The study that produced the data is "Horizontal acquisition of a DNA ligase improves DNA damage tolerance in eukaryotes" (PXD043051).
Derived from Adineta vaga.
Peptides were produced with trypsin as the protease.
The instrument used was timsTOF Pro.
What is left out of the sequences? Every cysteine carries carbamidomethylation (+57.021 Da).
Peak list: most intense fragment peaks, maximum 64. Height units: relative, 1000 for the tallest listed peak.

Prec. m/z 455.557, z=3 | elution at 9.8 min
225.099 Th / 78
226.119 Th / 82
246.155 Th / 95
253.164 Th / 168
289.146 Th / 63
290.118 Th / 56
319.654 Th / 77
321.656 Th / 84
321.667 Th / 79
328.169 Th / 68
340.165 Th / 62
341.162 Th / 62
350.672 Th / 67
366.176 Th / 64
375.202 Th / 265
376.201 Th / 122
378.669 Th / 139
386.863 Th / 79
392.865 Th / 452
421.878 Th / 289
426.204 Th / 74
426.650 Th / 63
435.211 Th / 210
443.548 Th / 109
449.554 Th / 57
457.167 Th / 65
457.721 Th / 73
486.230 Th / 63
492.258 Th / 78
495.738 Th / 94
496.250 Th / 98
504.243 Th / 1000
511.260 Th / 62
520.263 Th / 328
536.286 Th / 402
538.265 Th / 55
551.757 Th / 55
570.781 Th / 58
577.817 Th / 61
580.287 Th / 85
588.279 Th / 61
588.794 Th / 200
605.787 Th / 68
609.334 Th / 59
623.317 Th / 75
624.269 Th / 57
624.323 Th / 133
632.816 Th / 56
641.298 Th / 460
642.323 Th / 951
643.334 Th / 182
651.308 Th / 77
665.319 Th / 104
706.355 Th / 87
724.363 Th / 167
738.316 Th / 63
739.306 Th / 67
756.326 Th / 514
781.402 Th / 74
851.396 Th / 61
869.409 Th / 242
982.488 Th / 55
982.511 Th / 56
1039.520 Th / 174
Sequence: TSHGILDHEEAR (near certain)
Monoisotopic mass: 1363.6480 Da; Explained intensity: 59%; Specificity: one end was not made by the enzyme
Matched peaks: 504.243 is y4 | 756.326 is y6 | 641.298 is y5 | 392.865 is y10^3+ | 520.263 is y9^2+ | 421.878 is y11^3+ | 375.202 is y3 | 869.409 is y7 | 435.211 is y7^2+ | 588.794 is y10^2+ | 1039.520 is y9 | 724.363 is b7 | 378.669 is y6^2+ | 496.250 is b5 | 246.155 is y2 | 495.738 is b9^2+ | 706.355 is b7-H2O | 580.287 is y10-NH3^2+ | 225.099 is int SH | 426.204 is y7-H2O^2+ | 739.306 is y6-NH3 | 366.176 is int LDH | 486.230 is y4-H2O | 738.316 is y6-H2O | 511.260 is y9-H2O^2+ | 851.396 is y7-H2O | 609.334 is b6 | 449.554 is precursor-H2O^3+ | 624.269 is y5-NH3 | 982.488 is y8